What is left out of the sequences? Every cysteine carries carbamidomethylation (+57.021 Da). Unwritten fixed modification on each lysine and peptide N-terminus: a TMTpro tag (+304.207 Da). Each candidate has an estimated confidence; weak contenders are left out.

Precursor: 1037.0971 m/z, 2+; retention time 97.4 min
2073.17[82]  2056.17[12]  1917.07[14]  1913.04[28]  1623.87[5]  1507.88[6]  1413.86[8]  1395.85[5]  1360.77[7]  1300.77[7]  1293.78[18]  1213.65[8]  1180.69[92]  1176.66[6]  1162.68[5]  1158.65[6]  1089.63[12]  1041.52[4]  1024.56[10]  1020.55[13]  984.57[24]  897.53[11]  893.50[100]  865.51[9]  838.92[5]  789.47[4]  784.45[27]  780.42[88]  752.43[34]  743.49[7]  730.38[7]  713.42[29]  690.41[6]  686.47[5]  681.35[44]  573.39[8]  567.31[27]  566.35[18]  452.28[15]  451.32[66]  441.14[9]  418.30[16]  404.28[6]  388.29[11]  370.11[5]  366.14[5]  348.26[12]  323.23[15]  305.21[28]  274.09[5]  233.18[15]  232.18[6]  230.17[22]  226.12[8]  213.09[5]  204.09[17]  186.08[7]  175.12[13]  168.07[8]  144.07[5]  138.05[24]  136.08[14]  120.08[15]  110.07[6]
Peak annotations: {"b5": 893.50, "y8": 1180.69, "b4": 780.42, "y1": 451.32, "b3": 681.35, "a4": 752.43, "y3": 713.42, "tag ion": 305.21, "y4": 784.45, "b2": 567.31, "y6": 984.57, "y9": 1293.78, "y2": 566.35, "b1": 452.28, "Imm-F": 120.08, "b7": 1089.63, "y5": 897.53, "a5": 865.51, "b10": 1360.77, "b8": 1176.66, "b8-H2O": 1158.65, "y8-H2O": 1162.68}
Top candidate: FDNVLPVSLAFDK
Estimated probability: 99%
Formula: C85[13C]14H155N17[15N]4O26 | Theoretical neutral mass: 2072.1803 Da | Explained intensity: 59% | Backbone bonds with an ion: 11 of 12 | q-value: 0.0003 | Organism: Rattus norvegicus

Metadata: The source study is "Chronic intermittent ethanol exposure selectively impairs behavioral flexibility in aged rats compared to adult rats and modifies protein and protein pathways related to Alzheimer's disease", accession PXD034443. Sample source (organism): Rattus norvegicus. Proteolysis: trypsin. Acquisition instrument: Q Exactive HF.